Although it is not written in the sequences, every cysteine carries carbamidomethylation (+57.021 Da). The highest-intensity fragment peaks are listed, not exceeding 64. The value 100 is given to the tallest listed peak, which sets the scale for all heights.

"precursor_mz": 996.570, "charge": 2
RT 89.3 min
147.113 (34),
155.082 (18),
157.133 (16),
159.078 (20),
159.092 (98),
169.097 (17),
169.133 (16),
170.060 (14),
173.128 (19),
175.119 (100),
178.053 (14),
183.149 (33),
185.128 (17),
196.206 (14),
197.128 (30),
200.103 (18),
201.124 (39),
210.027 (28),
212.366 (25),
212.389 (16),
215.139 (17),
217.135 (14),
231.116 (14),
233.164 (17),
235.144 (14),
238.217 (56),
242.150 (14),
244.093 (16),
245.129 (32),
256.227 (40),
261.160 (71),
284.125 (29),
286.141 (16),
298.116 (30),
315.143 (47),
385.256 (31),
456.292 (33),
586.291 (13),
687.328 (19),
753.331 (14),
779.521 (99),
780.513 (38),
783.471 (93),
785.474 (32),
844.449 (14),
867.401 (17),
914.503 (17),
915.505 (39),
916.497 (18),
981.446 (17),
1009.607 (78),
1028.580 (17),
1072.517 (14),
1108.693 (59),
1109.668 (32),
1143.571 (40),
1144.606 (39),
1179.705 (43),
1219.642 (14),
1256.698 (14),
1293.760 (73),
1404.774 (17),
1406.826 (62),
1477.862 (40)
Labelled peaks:
175.119,y1+
385.256,y3+
456.292,y4+
779.521,y7+
1009.607,y9+
1108.693,y10+
1179.705,y11+
1293.760,y12+
1406.826,y13+
1477.862,y14+
201.124,b2+
586.291,b5+
173.128,a2+
159.092,imm(W)
Interpretation: SIWQALNAVTEPLLAPIR
ID confidence: secure, 99%
Chemical formula: C92H150N24O25 | Calculated monoisotopic mass: 1991.1204 Da | Explained intensity: 38% | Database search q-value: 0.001 | Measured neutral mass: 1991.125 Da

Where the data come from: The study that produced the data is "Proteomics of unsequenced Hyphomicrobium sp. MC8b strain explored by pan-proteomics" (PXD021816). Taxonomy: Hyphomicrobium sp. MC8b. The sample: strain: MC8b; material: cells; medium: mineral minimal medium; time: exponential phase; genome: PRJEB40967. Protein cleavage by trypsin. Acquired on Q Exactive HF.